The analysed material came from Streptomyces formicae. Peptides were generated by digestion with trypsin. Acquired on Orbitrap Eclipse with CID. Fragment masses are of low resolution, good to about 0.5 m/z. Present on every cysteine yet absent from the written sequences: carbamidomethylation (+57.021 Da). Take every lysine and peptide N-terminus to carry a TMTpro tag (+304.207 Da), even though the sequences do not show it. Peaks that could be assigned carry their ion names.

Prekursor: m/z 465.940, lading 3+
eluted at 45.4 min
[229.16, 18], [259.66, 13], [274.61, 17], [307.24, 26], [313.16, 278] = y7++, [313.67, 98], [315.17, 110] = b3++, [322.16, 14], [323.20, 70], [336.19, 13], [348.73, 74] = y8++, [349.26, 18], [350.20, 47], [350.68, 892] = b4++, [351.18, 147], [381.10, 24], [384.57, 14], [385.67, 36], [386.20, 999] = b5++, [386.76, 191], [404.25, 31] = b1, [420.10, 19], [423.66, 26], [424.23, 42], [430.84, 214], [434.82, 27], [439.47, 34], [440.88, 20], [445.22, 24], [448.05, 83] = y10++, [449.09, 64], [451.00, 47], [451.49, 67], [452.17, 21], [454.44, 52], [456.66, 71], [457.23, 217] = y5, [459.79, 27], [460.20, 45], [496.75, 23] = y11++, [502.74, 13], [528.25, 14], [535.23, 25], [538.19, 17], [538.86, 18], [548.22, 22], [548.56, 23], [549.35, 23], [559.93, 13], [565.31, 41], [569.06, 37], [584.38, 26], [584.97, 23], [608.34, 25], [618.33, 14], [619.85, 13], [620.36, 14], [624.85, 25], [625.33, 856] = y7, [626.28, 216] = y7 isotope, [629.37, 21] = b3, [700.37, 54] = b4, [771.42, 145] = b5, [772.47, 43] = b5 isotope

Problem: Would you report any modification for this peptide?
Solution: No modifications to list.

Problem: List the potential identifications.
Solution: VPQAAPAPGGAR - very high

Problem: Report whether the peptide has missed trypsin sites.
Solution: The peptide contains none.